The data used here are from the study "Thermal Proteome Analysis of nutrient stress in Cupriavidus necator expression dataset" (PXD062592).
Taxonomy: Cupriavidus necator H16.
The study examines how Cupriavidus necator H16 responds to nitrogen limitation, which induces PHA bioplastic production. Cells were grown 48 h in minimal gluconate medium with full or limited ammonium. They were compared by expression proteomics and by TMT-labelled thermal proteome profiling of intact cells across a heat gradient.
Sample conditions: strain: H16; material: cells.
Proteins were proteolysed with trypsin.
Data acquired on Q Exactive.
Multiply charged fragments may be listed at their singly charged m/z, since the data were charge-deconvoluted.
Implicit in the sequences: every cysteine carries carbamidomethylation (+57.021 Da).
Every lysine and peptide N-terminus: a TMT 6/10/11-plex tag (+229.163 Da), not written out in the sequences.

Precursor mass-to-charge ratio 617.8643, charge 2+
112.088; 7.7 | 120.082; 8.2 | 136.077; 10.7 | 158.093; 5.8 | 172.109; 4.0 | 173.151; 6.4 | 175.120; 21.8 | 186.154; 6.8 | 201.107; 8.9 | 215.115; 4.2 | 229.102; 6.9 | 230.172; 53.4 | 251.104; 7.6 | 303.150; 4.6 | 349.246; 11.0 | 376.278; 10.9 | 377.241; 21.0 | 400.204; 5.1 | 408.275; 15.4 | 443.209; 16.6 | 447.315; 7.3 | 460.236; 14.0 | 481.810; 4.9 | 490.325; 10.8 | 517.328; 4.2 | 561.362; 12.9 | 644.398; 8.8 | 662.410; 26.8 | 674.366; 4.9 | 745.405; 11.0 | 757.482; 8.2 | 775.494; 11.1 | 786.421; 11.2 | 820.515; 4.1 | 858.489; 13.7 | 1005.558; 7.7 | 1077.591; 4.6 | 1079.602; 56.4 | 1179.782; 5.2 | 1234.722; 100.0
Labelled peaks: precursor = 1234.722 | whole tag = 230.172 | b4 = 662.410 | y1 = 175.120 | b1 = 377.241 | y4-NH3 = 443.209 | y4 = 460.236 | y8 = 858.489 | b3 = 561.362 | b5 = 775.494 | a1 = 349.246 | y7 = 745.405 | b2 = 490.325 | b4-H2O = 644.398 | b5-H2O = 757.482 | imm(F) = 120.082 | imm(R-NH3) = 112.088 | y1-NH3 = 158.093 | y6 = 674.366 | y2-NH3 = 215.115
Call: FLATIPMGR (99%)
Elemental formula: C54[13C]4H96N13[15N]O13S
Mass error: +2.7 ppm
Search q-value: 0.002
Protein's organism: Cupriavidus necator
Measured neutral mass: 1233.714 Da
Residues the ladder does not order: P6-G8